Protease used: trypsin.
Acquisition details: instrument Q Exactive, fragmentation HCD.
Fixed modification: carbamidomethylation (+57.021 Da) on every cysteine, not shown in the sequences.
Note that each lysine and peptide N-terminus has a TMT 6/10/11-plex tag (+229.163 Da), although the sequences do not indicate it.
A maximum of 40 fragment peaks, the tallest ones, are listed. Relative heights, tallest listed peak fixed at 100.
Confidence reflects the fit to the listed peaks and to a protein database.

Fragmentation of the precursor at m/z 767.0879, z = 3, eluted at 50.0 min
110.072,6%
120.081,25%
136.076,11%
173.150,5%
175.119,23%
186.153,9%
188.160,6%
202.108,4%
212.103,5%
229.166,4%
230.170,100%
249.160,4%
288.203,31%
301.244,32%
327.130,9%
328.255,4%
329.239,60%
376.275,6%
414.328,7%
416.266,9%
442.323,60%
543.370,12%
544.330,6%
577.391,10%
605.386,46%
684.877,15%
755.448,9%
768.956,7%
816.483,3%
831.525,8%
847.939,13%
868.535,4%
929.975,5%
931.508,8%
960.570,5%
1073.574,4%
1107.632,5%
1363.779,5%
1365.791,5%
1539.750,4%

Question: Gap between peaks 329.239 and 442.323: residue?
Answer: The interval measures 113.084 and matches leucine or isoleucine (L/I), residue mass 113.084.

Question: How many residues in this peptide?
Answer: 15 residues.

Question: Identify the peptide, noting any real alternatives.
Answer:
* VLYPNDNFFEGKELR (99%)

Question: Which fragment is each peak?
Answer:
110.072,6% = none
120.081,25% = imm(F)
136.076,11% = imm(Y)
173.150,5% = none
175.119,23% = y1
186.153,9% = none
188.160,6% = none
202.108,4% = none
212.103,5% = int. PN
229.166,4% = none
230.170,100% = cleaved tag
249.160,4% = none
288.203,31% = y2
301.244,32% = a1
327.130,9% = int. PND
328.255,4% = none
329.239,60% = b1
376.275,6% = none
414.328,7% = a2
416.266,9% = y5^2
442.323,60% = b2
543.370,12% = none
544.330,6% = int. EGK
577.391,10% = a3
605.386,46% = b3
684.877,15% = y9^2
755.448,9% = none
768.956,7% = none
816.483,3% = b5
831.525,8% = y5
847.939,13% = y12^2
868.535,4% = none
929.975,5% = none
931.508,8% = b6
960.570,5% = y6
1073.574,4% = none
1107.632,5% = y7
1363.779,5% = none
1365.791,5% = none
1539.750,4% = none

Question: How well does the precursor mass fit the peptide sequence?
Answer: Against the calculated m/z of 767.0877, the error is +0.2 ppm.

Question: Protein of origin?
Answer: Glycogen phosphorylase, muscle form (Pygm, Q9WUB3), residues 279 to 293 (shared; other genes: 3).

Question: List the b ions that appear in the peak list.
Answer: b1, b2, b3, b5 and b6.